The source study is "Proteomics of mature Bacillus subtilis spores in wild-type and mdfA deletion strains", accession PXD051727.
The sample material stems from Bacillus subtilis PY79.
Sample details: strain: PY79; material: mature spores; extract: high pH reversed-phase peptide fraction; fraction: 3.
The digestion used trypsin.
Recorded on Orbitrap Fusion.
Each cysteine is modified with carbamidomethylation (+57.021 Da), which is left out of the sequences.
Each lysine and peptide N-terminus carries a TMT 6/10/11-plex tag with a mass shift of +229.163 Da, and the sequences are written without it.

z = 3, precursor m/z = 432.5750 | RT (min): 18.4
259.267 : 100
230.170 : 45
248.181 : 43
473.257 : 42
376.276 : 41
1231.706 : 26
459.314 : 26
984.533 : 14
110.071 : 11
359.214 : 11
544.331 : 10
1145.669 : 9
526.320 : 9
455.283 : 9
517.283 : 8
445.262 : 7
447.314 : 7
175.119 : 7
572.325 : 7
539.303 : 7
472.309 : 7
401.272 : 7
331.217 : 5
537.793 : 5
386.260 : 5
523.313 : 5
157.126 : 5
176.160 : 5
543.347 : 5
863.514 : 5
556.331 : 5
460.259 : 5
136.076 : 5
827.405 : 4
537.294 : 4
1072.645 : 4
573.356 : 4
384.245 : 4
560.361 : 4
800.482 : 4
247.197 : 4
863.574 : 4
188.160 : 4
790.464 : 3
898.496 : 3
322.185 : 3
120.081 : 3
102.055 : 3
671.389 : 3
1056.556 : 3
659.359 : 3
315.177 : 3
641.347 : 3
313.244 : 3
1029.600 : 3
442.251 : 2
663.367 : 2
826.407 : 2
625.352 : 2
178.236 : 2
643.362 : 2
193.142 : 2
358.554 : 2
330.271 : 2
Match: ENVSNM[+15.9949]K - 0.90
Calculated mass: 1294.6957 Da
Mass error: +5.8 ppm
Share of listed intensity explained: 35%
Protein match: Alanine racemase 1 (alr1, P10725)
Position in protein: 21-27
Order not fixed by the main ion series: none
Fragment annotation: 376.28 (y(1)) | 523.31 (y(2)) | 359.21 (b(1)) | 473.26 (b(2)) | 572.33 (b(3)) | 659.36 (b(4)) | 459.31 (y(2)-CH4SO) | 573.36 (y(3)-CH4SO) | 641.35 (b(4)-H2O) | 331.22 (a(1)) | 445.26 (a(2)) | 544.33 (a(3)) | 102.06 (E immonium) | 230.17 (tag ion)